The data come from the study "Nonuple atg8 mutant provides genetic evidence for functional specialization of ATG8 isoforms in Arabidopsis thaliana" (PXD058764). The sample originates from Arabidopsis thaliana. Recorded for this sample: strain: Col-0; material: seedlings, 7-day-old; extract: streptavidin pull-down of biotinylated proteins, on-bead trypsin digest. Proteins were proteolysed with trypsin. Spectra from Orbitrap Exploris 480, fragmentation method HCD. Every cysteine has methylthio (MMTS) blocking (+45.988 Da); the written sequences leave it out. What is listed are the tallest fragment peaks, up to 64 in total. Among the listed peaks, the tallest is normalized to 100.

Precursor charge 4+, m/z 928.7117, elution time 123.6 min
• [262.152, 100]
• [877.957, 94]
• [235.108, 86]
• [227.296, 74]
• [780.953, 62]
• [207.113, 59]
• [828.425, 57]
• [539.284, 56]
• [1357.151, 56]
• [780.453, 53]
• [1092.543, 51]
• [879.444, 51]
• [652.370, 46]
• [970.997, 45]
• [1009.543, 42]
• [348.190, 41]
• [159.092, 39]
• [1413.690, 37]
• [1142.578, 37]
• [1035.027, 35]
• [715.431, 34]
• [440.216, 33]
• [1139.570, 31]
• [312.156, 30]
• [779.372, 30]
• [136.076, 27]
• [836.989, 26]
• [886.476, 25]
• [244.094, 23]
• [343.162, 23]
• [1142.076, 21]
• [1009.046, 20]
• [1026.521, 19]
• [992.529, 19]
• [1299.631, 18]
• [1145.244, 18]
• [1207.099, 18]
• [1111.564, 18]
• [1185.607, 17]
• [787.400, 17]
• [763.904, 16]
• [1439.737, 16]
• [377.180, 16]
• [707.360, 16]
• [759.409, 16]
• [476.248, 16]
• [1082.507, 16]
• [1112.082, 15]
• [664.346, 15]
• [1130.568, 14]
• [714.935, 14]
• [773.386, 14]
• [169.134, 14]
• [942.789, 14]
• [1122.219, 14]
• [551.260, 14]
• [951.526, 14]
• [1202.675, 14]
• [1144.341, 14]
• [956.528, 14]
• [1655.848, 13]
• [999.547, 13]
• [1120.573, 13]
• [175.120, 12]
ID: AYIPVDQVIN(+0.98)GEEVDQWVEILDNDRNPIQGGSK (80%); else AYIPVDQVINGEEVDQWVEILDNDRNPIQGGSK isolated at M+1 (20%)
The 1 Da shift has two readings: isotope or deamidation.
Peak labels (best match):
136.076: imm Y
159.092: imm W
207.113: a2
235.108: b2
244.094: int. DQ
312.156: int. PVD
343.162: int. VDQ
348.190: b3
440.216: int. PVDQ
476.248: y5
539.284: int. PVDQV
652.370: int. PVDQVI
707.360: y13 2+
759.409: a7
763.904: y14 2+
787.400: b7
828.425: y15 2+
877.957: y16 2+
886.476: b8
942.789: y25 3+
956.528: y9
970.997: y17 2+
999.547: b9
1026.521: y18-NH3 2+
1035.027: y18 2+
1092.543: y19 2+
1122.219: y30 3+
1142.076: y20 2+
1142.578: y20 2+ isotope
1185.607: y11
1299.631: y23 2+
1357.151: y24 2+
1655.848: y15